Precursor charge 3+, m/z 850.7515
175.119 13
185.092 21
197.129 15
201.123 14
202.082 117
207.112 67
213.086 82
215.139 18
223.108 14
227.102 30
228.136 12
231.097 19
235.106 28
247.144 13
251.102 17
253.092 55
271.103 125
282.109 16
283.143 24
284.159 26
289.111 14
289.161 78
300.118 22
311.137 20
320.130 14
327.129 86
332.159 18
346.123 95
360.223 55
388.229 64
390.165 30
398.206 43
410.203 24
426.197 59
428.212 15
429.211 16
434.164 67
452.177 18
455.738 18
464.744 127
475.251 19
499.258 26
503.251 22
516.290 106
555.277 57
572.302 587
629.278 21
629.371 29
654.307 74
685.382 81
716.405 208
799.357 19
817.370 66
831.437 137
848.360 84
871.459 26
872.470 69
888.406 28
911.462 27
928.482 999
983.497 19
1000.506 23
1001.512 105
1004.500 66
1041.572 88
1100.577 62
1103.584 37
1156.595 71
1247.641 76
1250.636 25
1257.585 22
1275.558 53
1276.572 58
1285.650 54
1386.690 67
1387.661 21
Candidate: AYPVSGSPEYLTEDLPDSIQVGGR (confidence 99%)
Formula: C112H172N28O40; Bonds covered: 15 of 23; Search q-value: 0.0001; Species: Homo sapiens; Precursor neutral mass: 2549.233 Da
Fragment matches:
175.12 → y1 +R
289.16 → y3 +GG
388.23 → y4 +V
516.29 → y5 +Q
629.37 → y6 +I
716.41 → y7 +S
831.44 → y8 +D
928.48 → y9 +P
464.74 → y9^2
1041.57 → y10 +L
1156.60 → y11 +D
1285.65 → y12 +E
1386.69 → y13 +T
235.11 → b2 +AY
332.16 → b3 +P
888.41 → b9
499.26 → y5-NH3
911.46 → y9-NH3
455.74 → y9-H2O^2
207.11 → a2
185.09 → internal SP
197.13 → internal PV
201.12 → internal SI
213.09 → internal PD
215.14 → internal LT
227.10 → internal PE
228.14 → internal QV
231.10 → internal TE
282.11 → internal PDS-H2O
284.16 → internal PVS
300.12 → internal PDS
346.12 → internal TED
390.17 → internal PEY
428.21 → internal PVSGS
503.25 → internal PEYL

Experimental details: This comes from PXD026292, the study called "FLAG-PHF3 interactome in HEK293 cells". The sample material stems from Homo sapiens. Sample details: strain: HEK293T; material: cells (anti-FLAG immunoprecipitate); time: 48 h after transfection; extract: glycine eluate, trypsin digest. Protease used: trypsin. The instrument was Q Exactive, and the fragmentation method was HCD.